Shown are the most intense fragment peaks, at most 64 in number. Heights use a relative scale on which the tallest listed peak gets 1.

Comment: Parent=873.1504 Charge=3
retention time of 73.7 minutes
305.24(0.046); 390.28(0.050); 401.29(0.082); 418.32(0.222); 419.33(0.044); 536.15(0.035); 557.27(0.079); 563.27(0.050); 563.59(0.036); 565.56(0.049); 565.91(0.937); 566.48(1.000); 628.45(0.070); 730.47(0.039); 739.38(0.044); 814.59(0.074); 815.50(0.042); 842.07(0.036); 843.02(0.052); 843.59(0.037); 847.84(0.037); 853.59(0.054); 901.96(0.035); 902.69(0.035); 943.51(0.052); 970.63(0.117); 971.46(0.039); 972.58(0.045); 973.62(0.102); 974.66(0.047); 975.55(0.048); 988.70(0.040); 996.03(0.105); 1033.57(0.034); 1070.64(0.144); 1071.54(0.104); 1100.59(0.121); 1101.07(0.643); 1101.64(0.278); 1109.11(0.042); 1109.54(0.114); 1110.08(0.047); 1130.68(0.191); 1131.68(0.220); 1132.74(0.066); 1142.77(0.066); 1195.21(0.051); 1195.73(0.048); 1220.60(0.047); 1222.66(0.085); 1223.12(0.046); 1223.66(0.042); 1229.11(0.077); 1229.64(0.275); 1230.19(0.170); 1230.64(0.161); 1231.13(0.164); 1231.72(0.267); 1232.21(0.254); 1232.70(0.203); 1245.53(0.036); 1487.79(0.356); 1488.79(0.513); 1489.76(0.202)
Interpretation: [+304.2071]-LPLWQQAC[+57.0215]ADPSK[+304.2071]IPER [secure, 99%]
Modified residues: a TMTpro tag on the N-terminus, carbamidomethylation on C8 and a TMTpro tag on K13
Elemental formula: C105[13C]14H191N27[15N]4O32S
Calculated monoisotopic mass: 2616.4343 Da
Intensity explained: 37%
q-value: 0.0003
Protein: BAR/IMD domain-containing adapter protein 2 (BAIAP2, Q9UQB8)
Peak identities: 390.28 [a1], 401.29 [y3], 418.32 [b1], 419.33 [b1 iso1], 565.91 [y7++], 628.45 [b3], 814.59 [b4], 815.50 [b4 iso1], 902.69 [y13++], 1033.57 [y6], 1070.64 [b6], 1071.54 [b6 iso1], 1101.07 [y16++], 1109.54 [b14++], 1130.68 [y7], 1222.66 [b16++], 1245.53 [y8], 1487.79 [b10]

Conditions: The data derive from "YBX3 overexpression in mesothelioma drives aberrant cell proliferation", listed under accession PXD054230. The specimen is from Homo sapiens. Sample details: material: cultured cells; mixed conditions: mesothelioma patient-derived cell lines 7T, 8T, 13T and healthy primary control cells. The protein sample was treated with trypsin for digestion. MS instrument: Orbitrap Fusion Lumos | fragmentation: CID. Low-resolution MS/MS; allow 0.5 m/z on fragment masses.